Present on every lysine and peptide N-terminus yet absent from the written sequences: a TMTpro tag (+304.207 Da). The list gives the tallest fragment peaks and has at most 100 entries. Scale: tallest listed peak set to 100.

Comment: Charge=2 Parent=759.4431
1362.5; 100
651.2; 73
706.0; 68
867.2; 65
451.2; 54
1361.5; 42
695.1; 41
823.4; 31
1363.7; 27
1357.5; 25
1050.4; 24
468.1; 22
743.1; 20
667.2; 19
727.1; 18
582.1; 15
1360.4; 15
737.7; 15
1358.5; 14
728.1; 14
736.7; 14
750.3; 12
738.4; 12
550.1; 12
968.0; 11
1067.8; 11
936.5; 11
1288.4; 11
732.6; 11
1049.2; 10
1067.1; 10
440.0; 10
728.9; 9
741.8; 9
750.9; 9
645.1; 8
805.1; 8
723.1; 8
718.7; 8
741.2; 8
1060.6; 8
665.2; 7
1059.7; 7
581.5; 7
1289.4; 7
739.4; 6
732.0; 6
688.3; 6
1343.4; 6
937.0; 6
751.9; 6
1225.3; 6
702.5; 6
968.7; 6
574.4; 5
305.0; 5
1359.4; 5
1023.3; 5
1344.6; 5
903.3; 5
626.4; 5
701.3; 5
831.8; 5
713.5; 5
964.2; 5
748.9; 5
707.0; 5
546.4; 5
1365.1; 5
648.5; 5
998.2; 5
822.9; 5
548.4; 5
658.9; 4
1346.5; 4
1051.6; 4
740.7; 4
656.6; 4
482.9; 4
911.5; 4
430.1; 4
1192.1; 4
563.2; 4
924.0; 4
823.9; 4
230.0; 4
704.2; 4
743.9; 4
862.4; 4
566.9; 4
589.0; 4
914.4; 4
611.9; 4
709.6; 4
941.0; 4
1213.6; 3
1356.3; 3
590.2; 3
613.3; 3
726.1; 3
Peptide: YNIGDTVK
How sure: fairly confident, 95%
Close rivals: none
Modified residues: only the fixed ones | Precursor error: -2.0 ppm | Termini: one end was not made by the enzyme | Order not fixed by the main ion series: G4-D5
Matched peaks: {"451.2": "y1", "550.1": "y2", "651.2": "y3", "823.4": "y5", "936.5": "y6", "1050.4": "y7", "468.1": "b1", "582.1": "b2", "695.1": "b3", "867.2": "b5", "1049.2": "b7-H2O", "440.0": "a1", "667.2": "a3", "750.3": "precursor-H2O++", "1051.6": "y7 iso1"}

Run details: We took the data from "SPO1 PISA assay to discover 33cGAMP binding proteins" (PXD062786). Sampled organism(s): Bacillus phage SPO1. Digest: trypsin. The peptide ions were fragmented by CID; the mass spectrometer was Orbitrap Eclipse. MS2 resolution: low (0.5 m/z tolerance).